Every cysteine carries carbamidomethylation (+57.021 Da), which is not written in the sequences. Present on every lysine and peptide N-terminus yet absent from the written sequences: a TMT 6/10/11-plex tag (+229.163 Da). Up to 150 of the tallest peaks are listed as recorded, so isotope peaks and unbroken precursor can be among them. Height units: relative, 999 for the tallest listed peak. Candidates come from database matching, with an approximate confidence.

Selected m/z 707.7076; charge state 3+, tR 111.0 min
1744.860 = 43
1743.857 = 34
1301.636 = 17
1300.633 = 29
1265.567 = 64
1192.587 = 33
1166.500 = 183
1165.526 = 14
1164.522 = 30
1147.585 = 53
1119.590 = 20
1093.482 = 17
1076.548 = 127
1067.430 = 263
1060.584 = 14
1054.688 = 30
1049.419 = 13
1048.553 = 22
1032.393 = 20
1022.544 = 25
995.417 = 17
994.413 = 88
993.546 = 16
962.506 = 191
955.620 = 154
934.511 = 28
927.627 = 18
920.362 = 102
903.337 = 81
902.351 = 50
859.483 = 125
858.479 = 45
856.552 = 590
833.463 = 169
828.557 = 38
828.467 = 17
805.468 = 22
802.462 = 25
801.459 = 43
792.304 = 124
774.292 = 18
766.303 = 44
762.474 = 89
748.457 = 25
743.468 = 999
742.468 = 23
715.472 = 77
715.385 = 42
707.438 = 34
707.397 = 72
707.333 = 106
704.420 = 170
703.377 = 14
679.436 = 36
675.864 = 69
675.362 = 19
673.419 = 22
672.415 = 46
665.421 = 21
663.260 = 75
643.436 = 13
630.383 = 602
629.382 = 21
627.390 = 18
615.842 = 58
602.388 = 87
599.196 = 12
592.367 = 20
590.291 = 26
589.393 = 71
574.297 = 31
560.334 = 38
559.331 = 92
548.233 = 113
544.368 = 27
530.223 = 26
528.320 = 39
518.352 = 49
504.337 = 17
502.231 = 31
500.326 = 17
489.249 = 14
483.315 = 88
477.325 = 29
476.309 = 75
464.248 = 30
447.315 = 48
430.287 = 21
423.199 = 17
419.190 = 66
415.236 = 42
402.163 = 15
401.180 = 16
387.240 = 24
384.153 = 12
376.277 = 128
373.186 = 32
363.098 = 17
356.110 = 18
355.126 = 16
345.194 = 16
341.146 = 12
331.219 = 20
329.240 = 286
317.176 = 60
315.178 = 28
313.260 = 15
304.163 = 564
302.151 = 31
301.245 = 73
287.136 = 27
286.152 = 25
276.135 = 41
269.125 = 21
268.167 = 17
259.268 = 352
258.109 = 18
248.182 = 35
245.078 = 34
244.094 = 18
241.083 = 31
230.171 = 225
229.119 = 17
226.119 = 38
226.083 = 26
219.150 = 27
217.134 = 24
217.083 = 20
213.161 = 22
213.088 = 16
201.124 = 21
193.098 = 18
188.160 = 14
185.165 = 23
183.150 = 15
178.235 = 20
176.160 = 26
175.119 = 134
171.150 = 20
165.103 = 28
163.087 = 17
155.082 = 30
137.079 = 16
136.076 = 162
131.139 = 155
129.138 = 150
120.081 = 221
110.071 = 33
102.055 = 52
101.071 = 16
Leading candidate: VPGFLLVVFQEDEN[Deamidated]ER (99%)
Mods: deamidation on N14 | Elemental formula: C94[13C]4H150N21[15N]O30 | Precursor mass error: +0.8 ppm | Explained intensity: 59% | Bond coverage: 14 of 15 | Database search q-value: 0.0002 | Protein: Putative NAD(P)H nitroreductase YfhC (yfhC, O31571) | Location: 99-114 | Taxon: Bacillus subtilis | Stretches of unproven order: P2-G3
Fragment annotation:
743.47 b5
630.38 b4
856.55 b6
304.16 y2
329.24 b1
1067.43 y8
230.17 tag ion
120.08 imm F
1166.50 y9
131.14 reporter ion
955.62 b7
129.14 reporter ion
175.12 y1
792.30 y6
548.23 y4
920.36 y7
483.32 b3
602.39 a4
903.34 y7-NH3
715.47 a5
663.26 y5
301.25 a1
419.19 y3
1265.57 y10
102.06 imm E
902.35 y7-H2O
415.24 internal PGFL
276.14 internal FQ
528.32 internal PGFLL
828.56 a6
245.08 internal ED
302.15 internal PGF
155.08 internal PG
1054.69 b8
287.14 y2-NH3
530.22 y4-H2O
286.15 y2-H2O
185.17 internal LV-CO
213.16 internal LV
217.08 internal ED-CO
627.39 internal PGFLLV
774.29 y6-H2O
927.63 a7
258.11 internal QE
401.18 y3-H2O
101.07 imm Q
402.16 y3-NH3
1049.42 y8-H2O

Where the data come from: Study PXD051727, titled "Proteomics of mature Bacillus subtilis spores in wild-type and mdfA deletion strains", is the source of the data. Biological source: Bacillus subtilis PY79. The sample: strain: PY79; material: mature spores; extract: high pH reversed-phase peptide fraction; fraction: 4. Digestion was done with trypsin. The data come from Orbitrap Fusion.